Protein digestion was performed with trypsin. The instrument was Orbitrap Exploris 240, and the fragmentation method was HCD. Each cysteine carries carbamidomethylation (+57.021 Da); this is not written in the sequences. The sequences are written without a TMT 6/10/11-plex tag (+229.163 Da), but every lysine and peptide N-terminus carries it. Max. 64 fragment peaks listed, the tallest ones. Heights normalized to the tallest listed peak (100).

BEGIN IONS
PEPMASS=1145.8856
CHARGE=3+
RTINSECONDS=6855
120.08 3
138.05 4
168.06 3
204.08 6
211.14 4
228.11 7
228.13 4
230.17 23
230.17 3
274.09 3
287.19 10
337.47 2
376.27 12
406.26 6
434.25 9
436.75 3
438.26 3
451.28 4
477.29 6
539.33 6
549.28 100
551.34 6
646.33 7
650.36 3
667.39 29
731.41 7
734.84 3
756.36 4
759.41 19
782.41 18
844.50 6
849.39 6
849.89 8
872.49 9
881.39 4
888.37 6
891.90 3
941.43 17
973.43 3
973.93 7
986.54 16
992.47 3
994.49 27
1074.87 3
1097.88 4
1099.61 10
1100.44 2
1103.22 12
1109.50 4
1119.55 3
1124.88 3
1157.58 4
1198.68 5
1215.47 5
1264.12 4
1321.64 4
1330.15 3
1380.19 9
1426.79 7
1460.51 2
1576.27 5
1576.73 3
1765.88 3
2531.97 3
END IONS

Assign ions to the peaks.
120.08 F immonium | 211.14 int. PL | 228.13 int. LN | 230.17 whole tag | 287.19 b_1 | 376.27 y_1 | 406.26 a_2 | 434.25 b_2 | 438.26 int. PLLN | 539.33 y_2 | 549.28 b_3 | 551.34 int. PLLNL | 646.33 b_4 | 650.36 y_3-NH3 | 667.39 y_3 | 731.41 a_5 | 759.41 b_5 | 782.41 y_4 | 844.50 a_6 | 872.49 b_6 | 986.54 b_7 | 994.49 y_6 | 1099.61 b_8 | 1109.50 y_7 | 1198.68 b_9 | 1426.79 b_11

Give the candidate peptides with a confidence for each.
GFDPLLNLVLDGTM[Oxidation]EYM[Oxidation]RDPDDQYK
Confidence: 0.99
Other candidates: none close